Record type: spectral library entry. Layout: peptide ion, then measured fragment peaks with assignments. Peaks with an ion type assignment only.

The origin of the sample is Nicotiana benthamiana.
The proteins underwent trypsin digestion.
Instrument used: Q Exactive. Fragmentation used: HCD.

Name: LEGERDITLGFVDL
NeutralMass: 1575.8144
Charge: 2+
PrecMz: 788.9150
"No.","Mass","Abundance","annotation"
"1","177.101","132","int GF-CO"
"2","187.106","103","int VD-CO"
"3","205.096","212","int GF"
"4","215.101","260","int VD"
"5","215.137","184","a2"
"6","229.116","97","y2-H2O"
"7","243.132","100","b2"
"8","247.126","363","y2"
"9","304.163","109","int GFV"
"10","346.195","92","y3"
"11","362.169","76","int FVD"
"12","542.781","110","b10++"
"13","700.321","135","b6"
"14","785.413","89","a7"
"15","813.405","166","b7"
"16","896.440","126","b8-H2O"
"17","914.452","255","b8"
"18","999.541","163","a9"
"19","1027.534","417","b9"
"20","1084.556","1000","b10"
"21","1203.621","413","a11"
"22","1231.623","853","b11"
"23","1302.694","172","a12"
"24","1330.691","182","b12"
"25","1334.690","68","y12"
"26","1445.720","103","b13"
Match confidence: 99%

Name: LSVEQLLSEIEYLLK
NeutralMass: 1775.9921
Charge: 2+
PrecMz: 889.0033
"No.","Mass","Abundance","annotation"
"1","173.128","118","a2"
"2","183.112","108","b2-H2O"
"3","187.107","91","int SV"
"4","201.123","315","b2"
"5","215.138","120","int EI-CO"
"6","229.118","179","int VE"
"7","240.096","92","int EQ-H2O"
"8","242.150","86","int QL"
"9","243.133","82","int EI"
"10","258.107","246","int EQ"
"11","260.196","157","y2"
"12","282.181","290","b3-H2O"
"13","353.182","140","int EQL-H2O"
"14","357.178","147","int VEQ"
"15","371.193","131","int EQL"
"16","373.280","121","y3"
"17","429.236","166","b4"
"18","536.342","248","y4"
"19","539.285","221","b5-H2O"
"20","557.296","154","b5"
"21","652.370","162","b6-H2O"
"22","670.381","109","b6"
"23","994.543","1000","y8"
"24","1107.634","853","y9"
"25","1220.708","447","y10"
"26","1331.740","140","y11-NH3"
"27","1348.752","281","y11"
"28","1477.814","154","y12"
Match confidence: 99%

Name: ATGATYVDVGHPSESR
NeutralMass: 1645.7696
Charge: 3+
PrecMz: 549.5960
"No.","Mass","Abundance","annotation"
"1","155.082","152","b2-H2O"
"2","159.076","138","int TG"
"3","173.092","321","b2"
"4","175.119","199","y1"
"5","212.103","371","b3-H2O"
"6","230.113","260","b3"
"7","237.123","228","int TY-CO"
"8","262.151","292","y2"
"9","265.118","190","int TY"
"10","373.183","91","y3-H2O"
"11","378.167","92","int YVD"
"12","434.716","181","y8++"
"13","492.231","212","y9++"
"14","541.764","360","y10++"
"15","575.278","1000","y5"
"16","623.294","300","y11++"
"17","673.816","199","y12++"
"18","712.336","182","y6"
"19","737.851","191","y14++"
"20","769.358","657","y7"
"21","868.421","254","y8"
"22","983.455","606","y9"
"23","1082.521","278","y10"
"24","1245.592","106","y11"
Match confidence: 99%